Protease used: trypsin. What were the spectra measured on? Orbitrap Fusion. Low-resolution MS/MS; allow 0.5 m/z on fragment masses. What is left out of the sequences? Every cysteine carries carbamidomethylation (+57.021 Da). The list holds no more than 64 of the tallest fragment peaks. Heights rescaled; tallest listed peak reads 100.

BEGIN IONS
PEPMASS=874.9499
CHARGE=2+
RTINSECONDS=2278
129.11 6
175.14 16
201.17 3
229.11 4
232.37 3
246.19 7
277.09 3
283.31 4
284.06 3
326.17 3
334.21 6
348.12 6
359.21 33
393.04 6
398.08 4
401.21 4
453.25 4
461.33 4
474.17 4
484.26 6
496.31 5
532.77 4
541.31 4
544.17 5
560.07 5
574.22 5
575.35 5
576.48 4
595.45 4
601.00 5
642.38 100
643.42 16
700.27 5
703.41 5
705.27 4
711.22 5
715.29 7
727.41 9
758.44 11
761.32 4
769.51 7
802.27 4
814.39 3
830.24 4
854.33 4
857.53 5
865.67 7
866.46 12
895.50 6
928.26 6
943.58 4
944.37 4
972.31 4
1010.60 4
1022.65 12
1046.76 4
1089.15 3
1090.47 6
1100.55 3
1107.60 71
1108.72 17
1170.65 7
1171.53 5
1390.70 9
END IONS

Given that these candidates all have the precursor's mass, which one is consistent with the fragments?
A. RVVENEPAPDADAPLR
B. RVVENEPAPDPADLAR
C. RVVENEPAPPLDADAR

Option B, RVVENEPAPDPADLAR. Matched fragment ions of the b and y series: 10 for A, 14 for B and 10 for C.

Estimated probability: 99%
Fragment ions:
642.38,y6
1107.60,b10
359.21,y3
1108.72,b10 M+1
643.42,y6 M+1
175.14,y1
1022.65,y10
1390.70,b13
727.41,b6
246.19,y2
129.11,a1
895.50,b8
484.26,b4
1090.47,b10-NH3
474.17,y4
229.11,y2-NH3